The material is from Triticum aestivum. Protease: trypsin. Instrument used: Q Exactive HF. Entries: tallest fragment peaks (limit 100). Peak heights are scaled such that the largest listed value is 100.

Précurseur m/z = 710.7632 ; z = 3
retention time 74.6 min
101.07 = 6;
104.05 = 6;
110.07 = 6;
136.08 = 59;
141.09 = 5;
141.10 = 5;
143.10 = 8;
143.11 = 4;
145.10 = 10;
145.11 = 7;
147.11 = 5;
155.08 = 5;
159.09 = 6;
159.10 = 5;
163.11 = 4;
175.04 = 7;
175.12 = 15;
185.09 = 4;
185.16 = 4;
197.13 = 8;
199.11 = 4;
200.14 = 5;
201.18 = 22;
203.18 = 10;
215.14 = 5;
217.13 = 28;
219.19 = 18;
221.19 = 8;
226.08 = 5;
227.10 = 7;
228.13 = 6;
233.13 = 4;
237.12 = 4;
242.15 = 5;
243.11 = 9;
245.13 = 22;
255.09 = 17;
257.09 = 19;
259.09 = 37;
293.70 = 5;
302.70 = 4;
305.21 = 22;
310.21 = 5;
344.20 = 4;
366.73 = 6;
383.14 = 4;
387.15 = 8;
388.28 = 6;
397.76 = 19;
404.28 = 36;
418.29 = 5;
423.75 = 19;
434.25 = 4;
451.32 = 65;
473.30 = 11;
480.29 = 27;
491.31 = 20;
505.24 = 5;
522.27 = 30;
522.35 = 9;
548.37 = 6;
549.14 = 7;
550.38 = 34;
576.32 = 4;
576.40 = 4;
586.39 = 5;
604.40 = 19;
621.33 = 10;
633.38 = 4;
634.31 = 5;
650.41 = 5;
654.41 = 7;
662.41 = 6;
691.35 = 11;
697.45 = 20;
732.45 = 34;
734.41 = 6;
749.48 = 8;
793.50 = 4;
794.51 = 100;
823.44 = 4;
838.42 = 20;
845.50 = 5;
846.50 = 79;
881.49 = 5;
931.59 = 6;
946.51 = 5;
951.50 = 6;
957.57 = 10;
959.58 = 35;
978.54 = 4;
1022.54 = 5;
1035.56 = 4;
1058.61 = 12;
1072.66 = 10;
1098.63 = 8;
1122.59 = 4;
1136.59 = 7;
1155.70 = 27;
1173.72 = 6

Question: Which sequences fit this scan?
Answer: (itraq8)-VSLQNLLTYPFVK(itraq8)
Chance of being right: 0.99

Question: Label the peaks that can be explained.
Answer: imm. Q 101.07, imm. Y 136.08, LT-H2O internal 197.13, NL-CO internal 200.14, LT internal 215.14, PF-CO internal 217.13, NL internal 228.13, LQ internal 242.15, QN internal 243.11, PF internal 245.13, whole tag 305.21, PFV internal 344.20, y4²⁺ 397.76, b1 404.28, y1 451.32, b2-H2O 473.30, b2 491.31, y2 550.38, a3 576.40, b3-H2O 586.39, b3 604.40, y3 697.45, b4 732.45, y4 794.51, b5 846.50, a6 931.59, y5 957.57, b6 959.58, y6 1058.61, b7 1072.66, b8-H2O 1155.70, b8 1173.72